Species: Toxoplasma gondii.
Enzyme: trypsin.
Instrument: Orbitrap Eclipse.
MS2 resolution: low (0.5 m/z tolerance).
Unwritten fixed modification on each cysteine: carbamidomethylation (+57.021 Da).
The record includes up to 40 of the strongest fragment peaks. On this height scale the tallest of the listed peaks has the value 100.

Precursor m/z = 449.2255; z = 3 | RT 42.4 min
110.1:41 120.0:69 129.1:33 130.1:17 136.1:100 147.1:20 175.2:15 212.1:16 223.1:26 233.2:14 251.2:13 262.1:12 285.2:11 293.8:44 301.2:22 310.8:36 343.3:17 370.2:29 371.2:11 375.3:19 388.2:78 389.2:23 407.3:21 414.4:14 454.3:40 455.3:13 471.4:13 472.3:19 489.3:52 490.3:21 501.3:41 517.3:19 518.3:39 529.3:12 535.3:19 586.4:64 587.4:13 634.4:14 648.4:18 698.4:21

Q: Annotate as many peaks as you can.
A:
110.1: Imm-H
120.0: Imm-F
129.1: y1-18
136.1: Imm-Y
147.1: y1
223.1: a2
233.2: b2-18
251.2: b2
370.2: b3-18
388.2: b3
389.2: b3+i
407.3: y3
501.3: b4
517.3: y4-18
518.3: y4-17
535.3: y4
648.4: b5
698.4: y5

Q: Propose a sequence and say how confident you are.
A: SYHIFYQM(+15.99)IK (prob. 99%)